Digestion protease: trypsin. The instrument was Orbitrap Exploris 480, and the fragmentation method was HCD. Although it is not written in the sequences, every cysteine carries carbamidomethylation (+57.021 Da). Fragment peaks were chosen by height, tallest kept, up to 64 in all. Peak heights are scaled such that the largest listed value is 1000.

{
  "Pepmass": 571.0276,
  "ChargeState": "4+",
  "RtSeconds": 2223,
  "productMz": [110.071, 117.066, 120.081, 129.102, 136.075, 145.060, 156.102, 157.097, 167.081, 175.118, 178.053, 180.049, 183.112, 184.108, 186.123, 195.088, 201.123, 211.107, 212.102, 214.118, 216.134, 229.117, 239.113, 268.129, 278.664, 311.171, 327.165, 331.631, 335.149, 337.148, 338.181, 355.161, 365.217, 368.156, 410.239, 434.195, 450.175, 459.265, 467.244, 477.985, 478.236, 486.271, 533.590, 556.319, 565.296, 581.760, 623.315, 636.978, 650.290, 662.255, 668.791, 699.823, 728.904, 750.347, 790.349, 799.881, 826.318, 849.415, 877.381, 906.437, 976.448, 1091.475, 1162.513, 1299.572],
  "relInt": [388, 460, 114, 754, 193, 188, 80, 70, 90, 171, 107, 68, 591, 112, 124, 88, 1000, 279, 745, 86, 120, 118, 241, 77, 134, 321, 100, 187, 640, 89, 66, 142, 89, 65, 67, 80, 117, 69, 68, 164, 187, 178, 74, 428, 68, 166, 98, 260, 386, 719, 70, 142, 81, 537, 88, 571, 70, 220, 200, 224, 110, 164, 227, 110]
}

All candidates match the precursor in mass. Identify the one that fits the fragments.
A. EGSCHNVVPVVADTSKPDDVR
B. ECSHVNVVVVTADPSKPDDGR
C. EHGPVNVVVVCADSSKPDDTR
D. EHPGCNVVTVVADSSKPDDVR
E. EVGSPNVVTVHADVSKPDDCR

E (EVGSPNVVTVHADVSKPDDCR). Matched b and y fragment ions: 1 for A, 1 for B, 2 for C, 1 for D and 21 for E.

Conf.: 0.99
Annotated peaks: immonium H = 110.071; internal-GS-CO = 117.066; internal-VG-CO = 129.102; internal-GS = 145.060; internal-VG = 157.097; y1 = 175.118; internal-PN-CO = 184.108; internal-NV-CO = 186.123; a2 = 201.123; b2-H2O = 211.107; internal-PN = 212.102; internal-NV = 214.118; internal-SK = 216.134; b2 = 229.117; b3-H2O = 268.129; internal-PNV = 311.171; y5++ = 331.631; y2 = 335.149; internal-TVH = 338.181; b4-H2O = 355.161; internal-PNVV = 410.239; y3 = 450.175; y14+++ = 533.590; y10++ = 581.760; y17+++ = 636.978; y11++ = 650.290; y5 = 662.255; y12++ = 699.823; y13++ = 750.347; y6 = 790.349; y14++ = 799.881; y15++ = 849.415; y7 = 877.381; y16++ = 906.437; y8 = 976.448; y9 = 1091.475; y10 = 1162.513; y11 = 1299.572